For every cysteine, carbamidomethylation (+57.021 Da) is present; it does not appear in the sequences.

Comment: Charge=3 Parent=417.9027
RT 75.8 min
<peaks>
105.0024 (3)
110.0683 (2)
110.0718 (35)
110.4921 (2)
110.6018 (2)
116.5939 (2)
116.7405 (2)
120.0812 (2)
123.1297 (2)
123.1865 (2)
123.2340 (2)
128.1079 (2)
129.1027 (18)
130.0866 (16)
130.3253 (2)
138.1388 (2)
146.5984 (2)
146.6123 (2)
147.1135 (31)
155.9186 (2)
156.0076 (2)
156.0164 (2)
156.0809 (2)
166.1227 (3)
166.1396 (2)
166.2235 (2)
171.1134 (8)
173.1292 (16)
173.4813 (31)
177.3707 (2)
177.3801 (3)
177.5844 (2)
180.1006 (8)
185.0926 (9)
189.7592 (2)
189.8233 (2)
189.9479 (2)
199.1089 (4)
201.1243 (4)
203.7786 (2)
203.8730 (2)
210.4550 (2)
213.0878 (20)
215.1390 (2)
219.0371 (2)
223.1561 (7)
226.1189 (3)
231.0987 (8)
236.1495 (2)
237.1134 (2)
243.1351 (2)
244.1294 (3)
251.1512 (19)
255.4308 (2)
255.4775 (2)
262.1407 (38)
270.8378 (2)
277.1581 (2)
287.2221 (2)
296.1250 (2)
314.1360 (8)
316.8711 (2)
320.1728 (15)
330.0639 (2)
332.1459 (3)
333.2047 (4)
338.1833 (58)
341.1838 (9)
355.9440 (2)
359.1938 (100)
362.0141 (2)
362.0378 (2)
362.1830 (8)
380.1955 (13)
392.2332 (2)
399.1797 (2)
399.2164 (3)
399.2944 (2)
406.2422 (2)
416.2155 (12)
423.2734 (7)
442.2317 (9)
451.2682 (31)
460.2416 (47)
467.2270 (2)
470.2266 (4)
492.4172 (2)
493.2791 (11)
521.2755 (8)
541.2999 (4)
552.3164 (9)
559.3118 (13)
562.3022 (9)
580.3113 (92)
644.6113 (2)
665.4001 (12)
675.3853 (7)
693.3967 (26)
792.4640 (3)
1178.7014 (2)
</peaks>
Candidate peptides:
  SLHLEIVTPDK, 0.99
Calculated mass: 1250.6871 Da
Mass error: -0.6 ppm
Intensity explained: 80%
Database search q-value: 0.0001
Species: Nitratidesulfovibrio vulgaris
Measured neutral mass: 1250.686 Da
Stretches of unproven order: S1-L2
Fragment annotation: 110.07 -> imm H | 129.10 -> y_1-H2O | 130.09 -> y_1-NH3 | 147.11 -> y_1 | 171.11 -> internal TP-CO | 173.13 -> a_2 | 180.10 -> y_3^2 | 185.09 -> internal PD-CO | 199.11 -> internal TP | 201.12 -> b_2 | 213.09 -> internal PD | 215.14 -> internal LE-CO | 223.16 -> internal LH-CO | 243.14 -> internal LE | 244.13 -> y_2-H2O | 251.15 -> internal LH | 262.14 -> y_2 | 296.13 -> internal TPD-H2O | 314.14 -> internal TPD | 320.17 -> b_3-H2O | 338.18 -> b_3 | 341.18 -> y_3-H2O | 359.19 -> y_3 | 362.18 -> internal HLE-H2O | 380.20 -> internal HLE | 423.27 -> a_4 | 442.23 -> y_4-H2O | 451.27 -> b_4 | 460.24 -> y_4 | 493.28 -> internal LHLE | 541.30 -> y_5-H2O | 552.32 -> a_5 | 559.31 -> y_5 | 562.30 -> b_5-H2O | 580.31 -> b_5 | 665.40 -> a_6 | 675.39 -> b_6-H2O | 693.40 -> b_6 | 792.46 -> b_7

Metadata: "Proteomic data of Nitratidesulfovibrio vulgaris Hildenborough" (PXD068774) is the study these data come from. The analysed material came from Nitratidesulfovibrio vulgaris str. Hildenborough. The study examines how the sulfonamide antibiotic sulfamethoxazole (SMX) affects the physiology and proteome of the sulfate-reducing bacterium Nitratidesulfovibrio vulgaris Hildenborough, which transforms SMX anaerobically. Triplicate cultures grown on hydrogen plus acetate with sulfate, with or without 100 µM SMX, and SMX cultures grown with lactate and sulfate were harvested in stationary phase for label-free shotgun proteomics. Recorded for this sample: strain: Hildenborough DSM 644; material: whole cell pellet; treatment: no sulfamethoxazole; dose: 0 µM; medium: hydrogen, acetate, sulfate; time: day 31, late stationary phase; extract: tryptic digest of crude extract. Cleavage enzyme: trypsin. The peptide ions were fragmented by HCD; the mass spectrometer was Orbitrap Fusion.